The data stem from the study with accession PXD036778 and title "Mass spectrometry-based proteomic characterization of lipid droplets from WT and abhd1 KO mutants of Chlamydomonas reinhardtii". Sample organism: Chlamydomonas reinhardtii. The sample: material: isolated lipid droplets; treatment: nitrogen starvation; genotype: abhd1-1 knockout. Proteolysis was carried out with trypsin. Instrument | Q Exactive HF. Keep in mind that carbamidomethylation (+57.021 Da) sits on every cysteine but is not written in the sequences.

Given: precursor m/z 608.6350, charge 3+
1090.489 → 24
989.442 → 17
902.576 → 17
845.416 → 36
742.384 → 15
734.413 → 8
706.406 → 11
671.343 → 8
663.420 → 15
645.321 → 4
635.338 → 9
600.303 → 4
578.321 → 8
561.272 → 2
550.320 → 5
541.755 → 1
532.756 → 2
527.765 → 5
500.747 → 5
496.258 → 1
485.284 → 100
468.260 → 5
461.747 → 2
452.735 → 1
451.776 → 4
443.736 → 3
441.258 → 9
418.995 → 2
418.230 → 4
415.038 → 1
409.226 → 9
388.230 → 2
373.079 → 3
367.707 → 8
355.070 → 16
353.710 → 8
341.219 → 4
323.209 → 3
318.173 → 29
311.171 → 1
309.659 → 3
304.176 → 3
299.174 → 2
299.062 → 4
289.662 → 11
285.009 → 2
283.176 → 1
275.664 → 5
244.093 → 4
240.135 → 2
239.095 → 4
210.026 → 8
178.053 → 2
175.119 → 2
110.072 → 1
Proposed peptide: RLGNHGVTSCAADPGGVR (high)
Mods: only the fixed ones
Chemical formula: C73H122N28O25S
Calculated mass: 1822.8857 Da
Intensity explained: 64%
Bonds covered: 12 of 17
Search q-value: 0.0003
Protein's organism: Chlamydomonas reinhardtii
Stretches of unproven order: R1-N4, G15-V17
Assigned peaks: 175.119 [y1], 388.230 [y4], 485.284 [y5], 600.303 [y6], 671.343 [y7], 742.384 [y8], 989.442 [y10], 1090.489 [y11], 441.258 [b4], 578.321 [b5], 289.662 [b5 2+], 635.338 [b6], 318.173 [b6 2+], 734.413 [b7], 367.707 [b7 2+], 418.230 [b8 2+], 461.747 [b9 2+], 541.755 [b10 2+], 468.260 [y5-NH3], 309.659 [b6-NH3 2+], 409.226 [b8-H2O 2+], 532.756 [b10-H2O 2+], 550.320 [a5], 706.406 [a7], 311.171 [int(PGGV)], 110.072 [immonium H]